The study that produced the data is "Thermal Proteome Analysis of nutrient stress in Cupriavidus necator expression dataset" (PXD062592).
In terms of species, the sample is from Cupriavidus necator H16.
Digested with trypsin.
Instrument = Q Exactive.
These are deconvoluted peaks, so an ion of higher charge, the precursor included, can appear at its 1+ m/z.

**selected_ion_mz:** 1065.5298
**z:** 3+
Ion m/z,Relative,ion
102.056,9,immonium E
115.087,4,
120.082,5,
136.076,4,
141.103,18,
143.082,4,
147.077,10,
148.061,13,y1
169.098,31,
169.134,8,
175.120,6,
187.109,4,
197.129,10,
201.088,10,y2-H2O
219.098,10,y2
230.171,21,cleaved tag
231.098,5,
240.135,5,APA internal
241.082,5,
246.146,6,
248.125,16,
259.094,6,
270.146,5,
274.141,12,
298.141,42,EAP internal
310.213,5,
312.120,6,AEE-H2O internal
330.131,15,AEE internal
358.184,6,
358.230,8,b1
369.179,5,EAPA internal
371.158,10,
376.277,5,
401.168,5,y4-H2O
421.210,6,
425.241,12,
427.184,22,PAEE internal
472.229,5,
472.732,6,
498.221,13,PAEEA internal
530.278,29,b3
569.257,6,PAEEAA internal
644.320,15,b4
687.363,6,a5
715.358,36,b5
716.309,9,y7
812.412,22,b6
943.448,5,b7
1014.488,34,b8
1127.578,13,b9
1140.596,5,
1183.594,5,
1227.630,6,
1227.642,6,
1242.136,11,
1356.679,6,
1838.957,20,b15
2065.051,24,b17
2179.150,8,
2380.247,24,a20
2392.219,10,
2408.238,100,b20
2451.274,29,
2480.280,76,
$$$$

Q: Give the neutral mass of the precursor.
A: A neutral mass of 3193.568 Da follows from (m/z − 1.00728) × 3.

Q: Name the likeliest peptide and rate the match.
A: [TMT6plex]-QGDNAPMALVELVDRPEITEAPAEEAAE - secure, 99%

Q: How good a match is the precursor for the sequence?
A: Using the theoretical m/z of 1065.5290, one obtains an error of +0.7 ppm.

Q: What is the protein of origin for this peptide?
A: Large ribosomal subunit protein bL17 (rplQ, Q0K646), residues 104 to 131.

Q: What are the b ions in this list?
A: b1, b3, b4, b5, b6, b7, b8, b9, b15, b17 and b20.

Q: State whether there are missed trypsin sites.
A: The peptide contains none.